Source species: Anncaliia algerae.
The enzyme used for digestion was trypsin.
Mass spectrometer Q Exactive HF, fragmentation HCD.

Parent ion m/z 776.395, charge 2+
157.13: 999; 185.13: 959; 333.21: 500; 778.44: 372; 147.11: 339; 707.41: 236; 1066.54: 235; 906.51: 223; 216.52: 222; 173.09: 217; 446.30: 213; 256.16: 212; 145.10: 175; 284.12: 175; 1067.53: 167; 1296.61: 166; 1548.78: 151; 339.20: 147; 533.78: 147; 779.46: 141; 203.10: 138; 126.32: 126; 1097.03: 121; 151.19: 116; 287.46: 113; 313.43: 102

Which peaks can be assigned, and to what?
y1 +K (147.11) | y3 +SV (333.21) | y4 +I (446.30) | y6 +NF (707.41) | y7 +A (778.44) | y8 +Q (906.51) | y9 +C(cam) (1066.54) | y9(2+) (533.78) | y11 +TE (1296.61) | b2 +AI (185.13) | b3 +A (256.16) | b4-18 (339.20) | a2 (157.13) | internal AT-28 (145.10) | internal AT (173.09)

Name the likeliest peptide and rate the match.
AIATEC(cam)QANFISVK
Chance of being right: 99%